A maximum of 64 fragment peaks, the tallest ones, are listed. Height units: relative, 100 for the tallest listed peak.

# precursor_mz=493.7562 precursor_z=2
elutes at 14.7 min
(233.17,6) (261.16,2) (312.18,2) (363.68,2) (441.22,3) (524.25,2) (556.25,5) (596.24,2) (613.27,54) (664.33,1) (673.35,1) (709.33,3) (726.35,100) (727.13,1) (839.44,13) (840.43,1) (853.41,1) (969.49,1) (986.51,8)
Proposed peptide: FLLGDEHR (confidence 99%)
Mods: none
Precursor error: -0.3 ppm
Backbone bonds with an ion: 6 of 7
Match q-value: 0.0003
Observed mass: 985.498 Da
Order taken from the database: H7-R8
Explained peaks:
(233.17,6)(unassigned) (261.16,2)(b2) (312.18,2)(y2) (363.68,2)(y6²⁺) (441.22,3)(y3) (524.25,2)(unassigned) (556.25,5)(y4) (596.24,2)(y5-NH3) (613.27,54)(y5) (664.33,1)(unassigned) (673.35,1)(unassigned) (709.33,3)(y6-NH3) (726.35,100)(y6) (727.13,1)(unassigned) (839.44,13)(y7) (840.43,1)(unassigned) (853.41,1)(unassigned) (969.49,1)(unassigned) (986.51,8)(precursor)

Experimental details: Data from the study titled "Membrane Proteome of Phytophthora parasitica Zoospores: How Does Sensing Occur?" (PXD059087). Taxon: Phytophthora nicotianae. Sample details: material: zoospore cell body membrane fraction; time: zoospore stage; medium: V8 liquid medium, then 2% water agar for 7 days, zoospores released in water; extract: membrane-enriched (Mem-PER), SDS-PAGE gel band in-gel tryptic digest. enzyme=trypsin. The peptides were measured on timsTOF Pro.